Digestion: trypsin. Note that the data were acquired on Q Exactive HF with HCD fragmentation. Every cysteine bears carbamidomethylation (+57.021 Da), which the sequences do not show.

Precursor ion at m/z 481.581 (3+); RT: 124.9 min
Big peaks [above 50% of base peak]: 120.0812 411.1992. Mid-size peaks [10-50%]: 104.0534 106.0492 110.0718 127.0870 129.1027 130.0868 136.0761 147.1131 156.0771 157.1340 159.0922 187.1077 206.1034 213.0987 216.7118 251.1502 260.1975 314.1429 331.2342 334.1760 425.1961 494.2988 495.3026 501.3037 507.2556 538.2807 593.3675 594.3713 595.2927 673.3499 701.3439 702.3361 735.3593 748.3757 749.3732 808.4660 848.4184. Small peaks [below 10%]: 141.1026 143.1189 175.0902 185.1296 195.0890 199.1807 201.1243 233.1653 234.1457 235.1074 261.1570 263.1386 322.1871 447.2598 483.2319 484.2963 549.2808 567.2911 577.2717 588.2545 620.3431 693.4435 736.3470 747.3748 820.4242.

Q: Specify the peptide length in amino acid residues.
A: Peptide length = 13 residues.

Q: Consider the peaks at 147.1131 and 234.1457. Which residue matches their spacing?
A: A residue mass of 87.0320, that of serine (S), matches the observed gap of 87.0326.

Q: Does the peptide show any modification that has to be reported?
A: No.

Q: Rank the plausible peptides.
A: GHTADLLDLSWSK
Confidence: firm

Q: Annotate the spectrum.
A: 110.07 immonium H, 129.10 y1-H2O, 147.11 y1, 735.36 y6, 595.29 b6, 159.09 immonium W, 130.09 y1-NH3, 507.26 y4, 234.15 y2, 195.09 b2, 577.27 b6-H2O, 620.34 y5, 567.29 a6
Further peaks fit a co-eluting peptide: KTVTAMDVVYALK [z=3] - 260.20 y2, 331.23 y3, 494.30 y4, 501.30 b5, 593.37 y5, 747.37 b7